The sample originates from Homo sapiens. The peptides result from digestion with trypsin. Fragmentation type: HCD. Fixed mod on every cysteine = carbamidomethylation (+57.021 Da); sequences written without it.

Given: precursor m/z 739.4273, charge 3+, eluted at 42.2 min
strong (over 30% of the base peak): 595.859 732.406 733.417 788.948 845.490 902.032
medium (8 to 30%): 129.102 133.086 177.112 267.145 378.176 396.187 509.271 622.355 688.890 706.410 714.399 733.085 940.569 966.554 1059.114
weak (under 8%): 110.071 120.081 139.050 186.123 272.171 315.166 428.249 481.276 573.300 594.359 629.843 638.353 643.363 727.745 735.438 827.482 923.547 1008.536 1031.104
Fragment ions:
immonium H	110.071
b(2)-H2O	139.050
GK internal	186.123
b(3)-H2O	267.145
y(2)	272.171
GKE internal	315.166
b(4)-H2O	396.187
GKEI internal	428.249
b(5)-H2O	509.271
b(11)-H2O(2+)	573.300
y(11)(2+)	595.859
b(6)-H2O	622.355
b(12)-H2O(2+)	629.843
y(6)	643.363
y(13)(2+)	688.890
y(20)(3+)	706.410
y(7)	714.399
y(14)(2+)	732.406
prec-H2O(3+)	733.417
b(7)-H2O	735.438
y(15)(2+)	788.948
y(8)	827.482
y(16)(2+)	845.490
y(17)(2+)	902.032
y(9)-NH3	923.547
y(9)	940.569
y(18)(2+)	966.554
b(10)-H2O	1008.536
y(20)(2+)	1059.114
Top hit: [Acetyl]-GGKEILLSADHIIIATGGRPR, highly likely
PTMs: acetylation on the N-terminus; Calculated mass: 2215.2437 Da; Precursor error: +7.4 ppm; Matched intensity: 85%; Bond coverage: 13 of 20; Protein match: Thioredoxin reductase 2, mitochondrial (TXNRD2, Q9NNW7); Taxon: Homo sapiens; Measured neutral mass: 2215.260 Da